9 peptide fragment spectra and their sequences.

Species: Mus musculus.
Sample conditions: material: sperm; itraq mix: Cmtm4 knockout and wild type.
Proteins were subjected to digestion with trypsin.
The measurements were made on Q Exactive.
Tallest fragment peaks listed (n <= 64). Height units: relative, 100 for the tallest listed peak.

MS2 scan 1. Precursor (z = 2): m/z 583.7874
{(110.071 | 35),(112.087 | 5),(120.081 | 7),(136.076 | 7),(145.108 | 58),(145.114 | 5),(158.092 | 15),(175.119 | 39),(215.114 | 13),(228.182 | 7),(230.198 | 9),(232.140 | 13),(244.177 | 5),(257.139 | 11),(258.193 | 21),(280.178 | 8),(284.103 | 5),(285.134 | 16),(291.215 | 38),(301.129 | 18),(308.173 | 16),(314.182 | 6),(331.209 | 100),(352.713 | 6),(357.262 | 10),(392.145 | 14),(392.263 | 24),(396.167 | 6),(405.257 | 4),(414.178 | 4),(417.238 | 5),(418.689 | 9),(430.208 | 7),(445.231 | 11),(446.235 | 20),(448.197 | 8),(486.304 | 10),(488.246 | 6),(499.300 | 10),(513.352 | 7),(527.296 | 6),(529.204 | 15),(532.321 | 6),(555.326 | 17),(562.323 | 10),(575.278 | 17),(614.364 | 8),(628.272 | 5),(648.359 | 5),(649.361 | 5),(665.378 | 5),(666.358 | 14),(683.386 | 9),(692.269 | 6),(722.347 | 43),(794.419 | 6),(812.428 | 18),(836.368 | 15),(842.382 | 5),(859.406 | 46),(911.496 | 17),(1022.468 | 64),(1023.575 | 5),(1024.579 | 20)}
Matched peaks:
m/z 175.119: y1
m/z 232.140: y2
m/z 331.209: y3
m/z 446.235: y4
m/z 575.278: y5
m/z 722.347: y6
m/z 859.406: y7
m/z 430.208: y7^2+
m/z 308.173: b1
m/z 445.231: b2
m/z 836.368: b5
m/z 418.689: b5^2+
m/z 158.092: y1-NH3
m/z 215.114: y2-NH3
m/z 314.182: y3-NH3
m/z 842.382: y7-NH3
m/z 280.178: a1
m/z 417.238: a2
m/z 257.139: int(HF-CO)
m/z 285.134: int(HF)
m/z 392.145: int(FED)
m/z 396.167: int(HFE-H2O)
m/z 414.178: int(HFE)
m/z 529.204: int(HFED)
m/z 110.071: imm(H)
m/z 112.087: imm(R-NH3)
m/z 120.081: imm(F)
m/z 136.076: imm(Y)
m/z 145.108: whole tag
Candidate: [iTRAQ4plex]-YHFEDVGR
Match probability: 99%
Mods: an iTRAQ 4-plex tag on the N-terminus; Source protein: Ran guanine nucleotide release factor (Rangrf, Q9JIB0); Species: Mus musculus; Residues the ladder does not order: none

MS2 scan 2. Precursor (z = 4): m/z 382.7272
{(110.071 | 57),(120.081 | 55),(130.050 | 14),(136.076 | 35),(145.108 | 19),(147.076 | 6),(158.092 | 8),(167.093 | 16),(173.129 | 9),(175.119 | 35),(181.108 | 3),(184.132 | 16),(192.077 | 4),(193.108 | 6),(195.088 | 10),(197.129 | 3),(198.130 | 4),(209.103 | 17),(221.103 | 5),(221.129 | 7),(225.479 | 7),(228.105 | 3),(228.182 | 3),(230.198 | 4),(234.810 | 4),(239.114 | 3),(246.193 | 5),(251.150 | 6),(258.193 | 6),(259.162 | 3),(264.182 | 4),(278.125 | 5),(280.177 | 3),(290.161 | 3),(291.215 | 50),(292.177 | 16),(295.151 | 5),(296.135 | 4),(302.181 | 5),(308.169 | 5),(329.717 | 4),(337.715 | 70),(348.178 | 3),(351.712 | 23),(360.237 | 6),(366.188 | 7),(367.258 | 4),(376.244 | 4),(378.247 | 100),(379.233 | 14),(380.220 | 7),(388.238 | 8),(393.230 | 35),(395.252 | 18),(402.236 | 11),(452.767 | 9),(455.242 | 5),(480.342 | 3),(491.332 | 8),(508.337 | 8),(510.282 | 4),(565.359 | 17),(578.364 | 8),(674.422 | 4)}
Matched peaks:
m/z 291.215: y1
m/z 378.247: y2
m/z 491.332: y3
m/z 578.364: y4
m/z 258.193: b1
m/z 395.252: b2
m/z 198.130: b2^2+
m/z 508.337: b3
m/z 565.359: b4
m/z 351.712: b5^2+
m/z 234.810: b5^3+
m/z 402.236: b6^2+
m/z 360.237: y2-H2O
m/z 393.230: b6-H2O^2+
m/z 510.282: b8-H2O^2+
m/z 230.198: a1
m/z 367.258: a2
m/z 480.342: a3
m/z 167.093: int(GH-CO)
m/z 195.088: int(GH)
m/z 221.103: int(HT-H2O)
m/z 239.114: int(HT)
m/z 251.150: int(HL)
m/z 278.125: int(GHT-H2O)
m/z 296.135: int(GHT)
m/z 308.169: int(HLG)
m/z 110.071: imm(H)
m/z 120.081: imm(F)
m/z 145.108: whole tag
Candidate: [iTRAQ4plex]-LHLGHTFSLSK[iTRAQ4plex]
Match probability: 99%
Mods: an iTRAQ 4-plex tag on the N-terminus and an iTRAQ 4-plex tag on K11; Source protein: Leucine--tRNA ligase, cytoplasmic (Lars1, Q8BMJ2); Species: Mus musculus; Residues the ladder does not order: none

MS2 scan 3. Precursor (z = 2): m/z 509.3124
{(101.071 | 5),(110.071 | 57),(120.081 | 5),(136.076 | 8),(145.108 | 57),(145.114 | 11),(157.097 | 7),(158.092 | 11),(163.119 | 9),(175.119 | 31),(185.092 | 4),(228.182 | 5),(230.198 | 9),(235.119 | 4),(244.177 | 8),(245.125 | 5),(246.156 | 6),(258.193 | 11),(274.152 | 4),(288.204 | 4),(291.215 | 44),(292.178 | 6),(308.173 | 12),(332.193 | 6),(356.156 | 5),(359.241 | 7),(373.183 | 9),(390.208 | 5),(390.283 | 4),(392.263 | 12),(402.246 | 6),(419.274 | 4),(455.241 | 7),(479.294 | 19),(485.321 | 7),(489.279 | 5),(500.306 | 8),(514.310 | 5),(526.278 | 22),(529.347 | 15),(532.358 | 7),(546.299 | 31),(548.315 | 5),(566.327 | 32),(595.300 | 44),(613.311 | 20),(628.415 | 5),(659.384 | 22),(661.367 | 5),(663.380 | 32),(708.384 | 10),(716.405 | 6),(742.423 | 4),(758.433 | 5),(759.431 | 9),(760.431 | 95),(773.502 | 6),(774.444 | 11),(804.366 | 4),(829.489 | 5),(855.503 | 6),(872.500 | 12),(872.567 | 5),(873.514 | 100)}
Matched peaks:
m/z 175.119: y1
m/z 390.208: y3
m/z 489.279: y4
m/z 546.299: y5
m/z 659.384: y6
m/z 760.431: y7
m/z 258.193: b1
m/z 359.241: b2
m/z 529.347: b4
m/z 628.415: b5
m/z 158.092: y1-NH3
m/z 245.125: y2-NH3
m/z 373.183: y3-NH3
m/z 742.423: y7-H2O
m/z 230.198: a1
m/z 500.306: p-H2O^2+
m/z 101.071: imm(Q)
m/z 145.108: whole tag
Candidate: [iTRAQ4plex]-ITLGVQSR
Match probability: 99%
Mods: an iTRAQ 4-plex tag on the N-terminus; Source protein: Mitochondrial adenyl nucleotide antiporter SLC25A25 (Slc25a25, A2ASZ8); Species: Mus musculus; Residues the ladder does not order: Q6-S7

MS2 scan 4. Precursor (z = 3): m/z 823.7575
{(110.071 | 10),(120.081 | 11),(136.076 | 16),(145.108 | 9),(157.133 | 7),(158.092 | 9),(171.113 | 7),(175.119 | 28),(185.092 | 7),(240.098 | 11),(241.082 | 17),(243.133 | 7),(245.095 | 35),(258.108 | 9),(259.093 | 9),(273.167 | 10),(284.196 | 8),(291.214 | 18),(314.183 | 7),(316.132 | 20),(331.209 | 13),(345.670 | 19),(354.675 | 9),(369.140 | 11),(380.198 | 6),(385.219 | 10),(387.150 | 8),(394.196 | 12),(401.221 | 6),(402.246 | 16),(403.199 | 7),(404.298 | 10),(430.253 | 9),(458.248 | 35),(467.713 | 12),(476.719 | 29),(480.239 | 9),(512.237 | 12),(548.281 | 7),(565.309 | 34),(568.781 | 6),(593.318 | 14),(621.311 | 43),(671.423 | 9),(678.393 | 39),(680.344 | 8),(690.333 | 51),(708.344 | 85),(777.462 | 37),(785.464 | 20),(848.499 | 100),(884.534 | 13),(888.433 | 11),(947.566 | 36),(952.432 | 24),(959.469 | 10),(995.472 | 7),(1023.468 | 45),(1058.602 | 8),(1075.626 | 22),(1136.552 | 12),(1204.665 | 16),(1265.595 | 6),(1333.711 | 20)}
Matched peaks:
m/z 175.119: y1
m/z 331.209: y3
m/z 402.246: y4
m/z 565.309: y5
m/z 678.393: y6
m/z 777.462: y7
m/z 848.499: y8
m/z 947.566: y9
m/z 1075.626: y10
m/z 1204.665: y11
m/z 1333.711: y12
m/z 273.167: b1
m/z 458.248: b3
m/z 621.311: b4
m/z 708.344: b5
m/z 952.432: b7
m/z 1023.468: b8
m/z 1136.552: b9
m/z 1265.595: b10
m/z 158.092: y1-NH3
m/z 314.183: y3-NH3
m/z 385.219: y4-NH3
m/z 548.281: y5-NH3
m/z 1058.602: y10-NH3
m/z 690.333: b5-H2O
m/z 888.433: b7-CH4SO
m/z 959.469: b8-CH4SO
m/z 430.253: a3
m/z 593.318: a4
m/z 680.344: a5
m/z 995.472: a8
m/z 171.113: int(VA)
m/z 185.092: int(SP)
m/z 240.098: int(EQ-H2O)
m/z 241.082: int(EE-H2O)
m/z 243.133: int(IE)
m/z 245.095: int(PM[Oxidation])
m/z 258.108: int(EQ)
m/z 259.093: int(EE)
m/z 284.196: int(AVI)
m/z 316.132: int(PM[Oxidation]A)
m/z 369.140: int(EEQ-H2O)
m/z 387.150: int(EEQ)
m/z 136.076: imm(Y)
m/z 145.108: whole tag
Candidate: [iTRAQ4plex]-QGQYSPM[Oxidation]AIEEQVAVIYAGVR
Match probability: 99%
Mods: an iTRAQ 4-plex tag on the N-terminus and oxidation on M7; Source protein: ATP synthase F(1) complex subunit alpha, mitochondrial (Atp5f1a, Q03265); Species: Mus musculus; Residues the ladder does not order: G2-Q3, P6-M7, G19-V20

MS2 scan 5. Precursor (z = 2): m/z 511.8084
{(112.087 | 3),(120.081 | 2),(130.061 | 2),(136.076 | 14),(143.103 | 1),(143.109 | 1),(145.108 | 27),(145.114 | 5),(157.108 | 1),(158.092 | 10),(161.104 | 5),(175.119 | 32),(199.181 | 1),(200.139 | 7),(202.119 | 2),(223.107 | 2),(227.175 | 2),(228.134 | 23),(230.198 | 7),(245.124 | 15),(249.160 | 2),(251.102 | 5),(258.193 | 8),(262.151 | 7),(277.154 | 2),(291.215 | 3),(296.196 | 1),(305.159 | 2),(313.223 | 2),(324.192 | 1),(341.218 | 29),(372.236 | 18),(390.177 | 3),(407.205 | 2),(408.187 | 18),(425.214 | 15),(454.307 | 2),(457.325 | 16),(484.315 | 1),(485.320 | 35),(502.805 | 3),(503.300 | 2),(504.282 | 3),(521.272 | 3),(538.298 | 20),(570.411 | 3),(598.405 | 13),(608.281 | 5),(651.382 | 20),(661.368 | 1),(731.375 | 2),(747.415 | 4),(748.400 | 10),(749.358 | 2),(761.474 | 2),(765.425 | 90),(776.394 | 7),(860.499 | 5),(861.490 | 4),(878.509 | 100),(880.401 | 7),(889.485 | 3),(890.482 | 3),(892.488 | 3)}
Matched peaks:
m/z 175.119: y1
m/z 262.151: y2
m/z 425.214: y3
m/z 538.298: y4
m/z 651.382: y5
m/z 765.425: y6
m/z 258.193: b1
m/z 372.236: b2
m/z 485.320: b3
m/z 598.405: b4
m/z 761.474: b5
m/z 157.108: y1-H2O
m/z 158.092: y1-NH3
m/z 245.124: y2-NH3
m/z 407.205: y3-H2O
m/z 408.187: y3-NH3
m/z 521.272: y4-NH3
m/z 747.415: y6-H2O
m/z 748.400: y6-NH3
m/z 230.198: a1
m/z 457.325: a3
m/z 570.411: a4
m/z 502.805: p-H2O^2+
m/z 503.300: p-NH3^2+
m/z 199.181: int(LI-CO)
m/z 200.139: int(NL-CO)
m/z 223.107: int(YS-CO)
m/z 227.175: int(LI)
m/z 228.134: int(NL)
m/z 249.160: int(IY-CO)
m/z 251.102: int(YS)
m/z 277.154: int(IY)
m/z 341.218: int(NLI)
m/z 504.282: int(NLIY)
m/z 112.087: imm(R-NH3)
m/z 136.076: imm(Y)
m/z 145.108: whole tag
Candidate: [iTRAQ4plex]-INLIYSR
Match probability: 99%
Mods: an iTRAQ 4-plex tag on the N-terminus; Source protein: Delta(3,5)-Delta(2,4)-dienoyl-CoA isomerase, mitochondrial (Ech1, O35459); Species: Mus musculus; Residues the ladder does not order: none

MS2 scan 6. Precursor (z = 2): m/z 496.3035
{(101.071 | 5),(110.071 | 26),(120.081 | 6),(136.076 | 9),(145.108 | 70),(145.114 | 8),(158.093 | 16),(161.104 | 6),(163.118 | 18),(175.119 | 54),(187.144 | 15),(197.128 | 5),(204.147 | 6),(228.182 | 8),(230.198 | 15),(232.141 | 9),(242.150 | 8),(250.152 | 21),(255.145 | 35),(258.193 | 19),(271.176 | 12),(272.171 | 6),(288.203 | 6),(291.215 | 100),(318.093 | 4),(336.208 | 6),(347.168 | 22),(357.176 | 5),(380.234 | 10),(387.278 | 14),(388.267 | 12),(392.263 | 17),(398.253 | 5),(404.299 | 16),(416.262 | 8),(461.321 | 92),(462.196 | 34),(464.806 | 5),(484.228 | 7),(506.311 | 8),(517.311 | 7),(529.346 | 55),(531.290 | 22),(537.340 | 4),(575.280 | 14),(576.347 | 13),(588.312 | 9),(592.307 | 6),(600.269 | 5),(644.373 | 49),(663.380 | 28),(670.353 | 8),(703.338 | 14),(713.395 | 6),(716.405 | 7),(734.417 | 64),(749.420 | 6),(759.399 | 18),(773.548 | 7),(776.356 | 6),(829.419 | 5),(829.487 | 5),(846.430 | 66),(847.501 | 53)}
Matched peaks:
m/z 291.215: y1
m/z 404.299: y2
m/z 461.321: y3
m/z 576.347: y4
m/z 663.380: y5
m/z 734.417: y6
m/z 258.193: b1
m/z 416.262: b3
m/z 531.290: b4
m/z 588.312: b5
m/z 716.405: y6-H2O
m/z 398.253: b3-H2O
m/z 230.198: a1
m/z 388.267: a3
m/z 145.108: whole tag
Candidate: [iTRAQ4plex]-IASDGLK[iTRAQ4plex]
Match probability: 99%
Mods: an iTRAQ 4-plex tag on the N-terminus and an iTRAQ 4-plex tag on K7; Residues the ladder does not order: none

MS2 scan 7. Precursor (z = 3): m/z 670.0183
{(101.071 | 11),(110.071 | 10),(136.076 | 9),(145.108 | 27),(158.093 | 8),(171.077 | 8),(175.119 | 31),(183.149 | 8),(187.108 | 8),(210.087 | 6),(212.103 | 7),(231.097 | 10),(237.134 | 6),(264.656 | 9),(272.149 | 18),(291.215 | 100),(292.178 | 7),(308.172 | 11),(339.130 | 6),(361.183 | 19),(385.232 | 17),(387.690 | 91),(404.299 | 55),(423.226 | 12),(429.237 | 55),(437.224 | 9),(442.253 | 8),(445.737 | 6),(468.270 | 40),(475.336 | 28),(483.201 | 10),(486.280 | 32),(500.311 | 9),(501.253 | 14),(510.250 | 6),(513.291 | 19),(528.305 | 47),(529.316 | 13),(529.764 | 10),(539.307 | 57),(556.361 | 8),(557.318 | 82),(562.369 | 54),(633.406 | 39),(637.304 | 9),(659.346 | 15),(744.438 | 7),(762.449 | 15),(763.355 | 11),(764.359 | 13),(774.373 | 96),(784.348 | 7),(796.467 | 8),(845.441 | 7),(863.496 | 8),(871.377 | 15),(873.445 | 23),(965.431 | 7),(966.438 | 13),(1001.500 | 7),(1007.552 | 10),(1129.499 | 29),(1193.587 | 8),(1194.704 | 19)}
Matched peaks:
m/z 291.215: y1
m/z 404.299: y2
m/z 475.336: y3
m/z 562.369: y4
m/z 633.406: y5
m/z 762.449: y6
m/z 863.496: y7
m/z 1007.552: y9
m/z 292.178: b1
m/z 429.237: b2
m/z 528.305: b3
m/z 264.656: b3^2+
m/z 659.346: b4
m/z 774.373: b5
m/z 387.690: b5^2+
m/z 873.445: b6
m/z 437.224: b6^2+
m/z 1001.500: b7
m/z 501.253: b7^2+
m/z 529.764: b8^2+
m/z 744.438: y6-H2O
m/z 500.311: a3
m/z 845.441: a6
m/z 231.097: int(TE)
m/z 237.134: int(HV)
m/z 483.201: int(HVMD)
m/z 101.071: imm(Q)
m/z 110.071: imm(H)
m/z 145.108: whole tag
Candidate: [iTRAQ4plex]-FHVMDVQGSTEASAIK[iTRAQ4plex]
Match probability: 99%
Mods: an iTRAQ 4-plex tag on the N-terminus and an iTRAQ 4-plex tag on K16; Source protein: Protein disulfide-isomerase A4 (Pdia4, P08003); Species: Mus musculus; Residues the ladder does not order: none

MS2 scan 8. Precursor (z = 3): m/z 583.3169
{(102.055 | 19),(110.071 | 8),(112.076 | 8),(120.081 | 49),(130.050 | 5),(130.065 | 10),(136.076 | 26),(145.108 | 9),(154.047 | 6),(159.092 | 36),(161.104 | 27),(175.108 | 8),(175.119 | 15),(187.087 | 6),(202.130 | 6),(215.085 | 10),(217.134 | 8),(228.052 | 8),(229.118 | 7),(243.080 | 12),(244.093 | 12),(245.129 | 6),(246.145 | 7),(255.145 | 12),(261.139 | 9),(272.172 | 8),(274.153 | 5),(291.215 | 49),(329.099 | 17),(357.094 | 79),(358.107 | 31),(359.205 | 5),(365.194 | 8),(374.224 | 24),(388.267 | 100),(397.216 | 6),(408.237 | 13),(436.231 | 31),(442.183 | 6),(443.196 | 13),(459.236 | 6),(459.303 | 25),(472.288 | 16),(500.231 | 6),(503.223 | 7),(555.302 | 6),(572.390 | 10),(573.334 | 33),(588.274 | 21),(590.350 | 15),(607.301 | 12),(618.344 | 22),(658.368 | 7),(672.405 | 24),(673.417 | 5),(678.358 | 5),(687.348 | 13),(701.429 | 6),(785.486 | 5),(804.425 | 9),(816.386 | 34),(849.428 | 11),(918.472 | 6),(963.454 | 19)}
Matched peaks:
m/z 175.119: y1
m/z 272.172: y2
m/z 472.288: y4
m/z 573.334: y5
m/z 672.405: y6
m/z 785.486: y7
m/z 274.153: b1
m/z 459.236: b3
m/z 588.274: b4
m/z 687.348: b5
m/z 816.386: b6
m/z 963.454: b7
m/z 255.145: y2-NH3
m/z 102.055: imm(E)
m/z 120.081: imm(F)
m/z 145.108: whole tag
Candidate: [iTRAQ4plex]-EGQEVEFLVTSLPR
Match probability: 99%
Mods: an iTRAQ 4-plex tag on the N-terminus; Source protein: Laminin subunit beta-2 (Lamb2, Q61292); Species: Mus musculus; Residues the ladder does not order: G2-Q3, S11-L12

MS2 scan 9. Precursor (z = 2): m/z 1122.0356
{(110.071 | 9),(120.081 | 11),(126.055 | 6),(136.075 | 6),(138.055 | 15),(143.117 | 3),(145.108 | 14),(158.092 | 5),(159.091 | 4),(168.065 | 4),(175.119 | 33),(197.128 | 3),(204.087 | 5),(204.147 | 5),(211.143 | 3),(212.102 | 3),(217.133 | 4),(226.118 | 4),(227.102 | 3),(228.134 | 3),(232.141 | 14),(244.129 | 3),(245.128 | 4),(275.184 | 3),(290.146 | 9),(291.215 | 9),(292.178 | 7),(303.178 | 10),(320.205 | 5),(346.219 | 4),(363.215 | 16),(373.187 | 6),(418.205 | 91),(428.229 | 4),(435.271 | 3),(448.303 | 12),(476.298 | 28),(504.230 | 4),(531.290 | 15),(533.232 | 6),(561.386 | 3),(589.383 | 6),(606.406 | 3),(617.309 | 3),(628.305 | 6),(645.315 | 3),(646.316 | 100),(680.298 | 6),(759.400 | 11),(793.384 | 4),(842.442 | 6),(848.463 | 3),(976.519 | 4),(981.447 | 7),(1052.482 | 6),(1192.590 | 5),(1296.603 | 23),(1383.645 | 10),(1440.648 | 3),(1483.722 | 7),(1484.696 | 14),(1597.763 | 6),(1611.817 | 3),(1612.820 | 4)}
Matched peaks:
m/z 175.119: y1
m/z 290.146: y2
m/z 533.232: y5
m/z 680.298: y6
m/z 793.384: y7
m/z 981.447: y9
m/z 1052.482: y10
m/z 1296.603: y12
m/z 1383.645: y13
m/z 1484.696: y14
m/z 1597.763: y15
m/z 232.141: b1
m/z 303.178: b2
m/z 418.205: b3
m/z 531.290: b4
m/z 646.316: b5
m/z 759.400: b6
m/z 158.092: y1-NH3
m/z 628.305: b5-H2O
m/z 842.442: b7-H2O
m/z 204.147: a1
m/z 275.184: a2
m/z 217.133: int(PF-CO)
m/z 245.128: int(PF)
m/z 373.187: int(PFAG)
m/z 504.230: int(PFAGM)
m/z 617.309: int(PFAGML)
m/z 120.081: imm(F)
m/z 145.108: whole tag
Candidate: [iTRAQ4plex]-SADLDITSPFAGMLFGGEDR
Match probability: 99%
Mods: an iTRAQ 4-plex tag on the N-terminus; Source protein: Centrosome and spindle pole associated protein 1 (Cspp1, B2RX88); Species: Mus musculus; Residues the ladder does not order: P9-F10, G12-M13, G16-E18